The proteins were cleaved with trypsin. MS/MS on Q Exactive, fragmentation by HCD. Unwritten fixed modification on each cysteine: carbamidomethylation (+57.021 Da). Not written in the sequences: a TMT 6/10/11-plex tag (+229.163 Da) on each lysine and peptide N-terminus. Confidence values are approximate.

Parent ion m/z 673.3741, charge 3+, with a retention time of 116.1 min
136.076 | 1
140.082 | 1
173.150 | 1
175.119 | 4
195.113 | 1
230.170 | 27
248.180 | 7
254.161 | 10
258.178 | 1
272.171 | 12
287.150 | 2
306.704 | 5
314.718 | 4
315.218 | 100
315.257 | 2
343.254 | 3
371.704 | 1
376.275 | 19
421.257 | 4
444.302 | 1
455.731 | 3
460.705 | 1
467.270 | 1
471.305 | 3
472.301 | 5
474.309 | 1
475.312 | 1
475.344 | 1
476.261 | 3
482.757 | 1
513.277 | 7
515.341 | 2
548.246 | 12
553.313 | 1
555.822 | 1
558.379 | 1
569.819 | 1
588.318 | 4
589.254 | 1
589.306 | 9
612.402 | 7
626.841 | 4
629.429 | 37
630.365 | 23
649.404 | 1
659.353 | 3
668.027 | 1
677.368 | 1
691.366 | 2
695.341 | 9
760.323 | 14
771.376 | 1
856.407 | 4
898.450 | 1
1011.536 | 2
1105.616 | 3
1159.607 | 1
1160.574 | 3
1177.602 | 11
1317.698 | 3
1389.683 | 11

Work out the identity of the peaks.
230.17: tag ion
254.16: int. PR
258.18: y2-NH3^2
306.70: y3-NH3^2
315.22: y3^2
315.26: a1
343.25: b1
376.28: y1
421.26: y5^2
444.30: b2
467.27: b6^2
515.34: b3
548.25: int. DFRE
589.31: b8^2
612.40: y3-NH3
629.43: y3
630.37: b4
695.34: b10^2
1160.57: b8-NH3
1177.60: b8
1389.68: b10

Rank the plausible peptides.
  LTADFREDPDPRK	almost certain